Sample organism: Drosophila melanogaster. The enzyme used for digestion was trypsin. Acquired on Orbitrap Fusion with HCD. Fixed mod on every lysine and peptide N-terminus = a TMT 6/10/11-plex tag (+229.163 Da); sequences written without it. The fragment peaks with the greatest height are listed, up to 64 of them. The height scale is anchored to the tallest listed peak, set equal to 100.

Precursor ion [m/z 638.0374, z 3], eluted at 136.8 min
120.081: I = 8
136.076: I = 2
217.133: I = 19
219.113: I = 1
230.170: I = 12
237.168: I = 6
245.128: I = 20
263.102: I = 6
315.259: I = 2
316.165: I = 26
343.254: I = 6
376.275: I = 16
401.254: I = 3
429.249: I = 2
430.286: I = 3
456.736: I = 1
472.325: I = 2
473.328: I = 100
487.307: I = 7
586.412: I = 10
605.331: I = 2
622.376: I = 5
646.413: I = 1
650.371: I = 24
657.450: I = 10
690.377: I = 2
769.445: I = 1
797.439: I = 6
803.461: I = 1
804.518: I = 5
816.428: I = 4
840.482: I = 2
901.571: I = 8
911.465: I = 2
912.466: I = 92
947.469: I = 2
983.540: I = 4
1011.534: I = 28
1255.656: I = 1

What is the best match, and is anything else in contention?
1. LSGYFDVPFALPK - very high

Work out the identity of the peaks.
120.081 -> Imm-F; 136.076 -> Imm-Y; 217.133 -> int PF-CO; 219.113 -> int FA; 230.170 -> whole tag; 237.168 -> y2++; 245.128 -> int PF; 263.102 -> int FD; 315.259 -> a1; 316.165 -> int PFA; 343.254 -> b1; 376.275 -> y1; 429.249 -> int PFAL; 430.286 -> b2; 473.328 -> y2; 487.307 -> b3; 586.412 -> y3; 622.376 -> a4; 650.371 -> b4; 657.450 -> y4; 769.445 -> a5; 797.439 -> b5; 804.518 -> y5; 901.571 -> y6; 912.466 -> b6; 983.540 -> a7; 1011.534 -> b7; 1255.656 -> b9